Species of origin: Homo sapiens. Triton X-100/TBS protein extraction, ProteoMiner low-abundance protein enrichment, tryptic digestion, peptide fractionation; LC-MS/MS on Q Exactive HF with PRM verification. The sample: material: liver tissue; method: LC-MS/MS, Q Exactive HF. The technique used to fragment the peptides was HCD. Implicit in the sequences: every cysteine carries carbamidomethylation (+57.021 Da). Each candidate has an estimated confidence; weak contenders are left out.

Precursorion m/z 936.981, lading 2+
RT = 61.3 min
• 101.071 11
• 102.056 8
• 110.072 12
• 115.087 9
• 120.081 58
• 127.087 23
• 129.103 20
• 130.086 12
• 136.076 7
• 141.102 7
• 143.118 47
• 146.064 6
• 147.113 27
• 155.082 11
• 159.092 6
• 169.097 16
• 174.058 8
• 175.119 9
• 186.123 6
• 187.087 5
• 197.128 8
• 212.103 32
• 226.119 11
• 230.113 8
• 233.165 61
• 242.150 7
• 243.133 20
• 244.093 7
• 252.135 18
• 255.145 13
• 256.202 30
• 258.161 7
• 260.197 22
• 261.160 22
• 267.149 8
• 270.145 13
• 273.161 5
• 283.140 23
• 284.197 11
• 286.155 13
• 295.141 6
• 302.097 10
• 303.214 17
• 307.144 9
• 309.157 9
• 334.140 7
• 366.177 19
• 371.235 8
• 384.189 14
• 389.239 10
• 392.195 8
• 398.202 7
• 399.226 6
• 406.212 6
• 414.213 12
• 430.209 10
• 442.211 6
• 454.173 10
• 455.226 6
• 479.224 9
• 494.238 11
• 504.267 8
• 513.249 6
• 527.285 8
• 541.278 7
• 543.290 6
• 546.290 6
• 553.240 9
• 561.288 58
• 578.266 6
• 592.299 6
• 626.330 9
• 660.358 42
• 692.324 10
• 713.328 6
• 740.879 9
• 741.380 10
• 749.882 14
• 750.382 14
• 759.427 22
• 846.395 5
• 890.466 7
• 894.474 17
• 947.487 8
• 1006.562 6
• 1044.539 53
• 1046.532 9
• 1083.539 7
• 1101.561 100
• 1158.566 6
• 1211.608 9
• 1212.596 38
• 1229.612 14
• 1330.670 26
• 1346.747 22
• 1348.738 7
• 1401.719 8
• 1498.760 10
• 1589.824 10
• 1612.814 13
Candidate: FIGGPATQGPGMVVGDELK
Posterior probability: 99%
Modifications: none
Elemental formula: C83H133N21O26S
Share of listed intensity explained: 64%
Cleavages seen: 15 of 18
Stretches of unproven order: F1-I2, P5-A6
Peaks accounted for: [(101.071, "imm Q"), (102.056, "imm E"), (120.081, "imm F"), (127.087, "int GP-28"), (129.103, "y1-18"), (130.086, "y1-17"), (141.102, "int PA-28"), (147.113, "y1"), (155.082, "int GP"), (169.097, "int PA"), (212.103, "int GGP"), (226.119, "int GPA"), (230.113, "int TQ"), (233.165, "a2"), (243.133, "int EL"), (252.135, "int PAT-18"), (260.197, "y2"), (261.160, "b2"), (270.145, "int PAT"), (283.140, "int QGP"), (302.097, "int GDE"), (384.189, "int TQGP"), (389.239, "y3"), (398.202, "int PATQ"), (455.226, "int PATQG"), (504.267, "y4"), (541.278, "int PGMVVG"), (543.290, "b6"), (561.288, "y5"), (626.330, "b7-18"), (660.358, "y6"), (740.879, "y15-18^2"), (741.380, "y15-18^2 13C"), (749.882, "y15^2"), (750.382, "y15^2 13C"), (759.427, "y7"), (890.466, "y8"), (947.487, "y9"), (1044.539, "y10"), (1101.561, "y11"), (1211.608, "y12-18"), (1212.596, "y12-17"), (1229.612, "y12"), (1330.670, "y13"), (1498.760, "y15"), (1612.814, "y17")]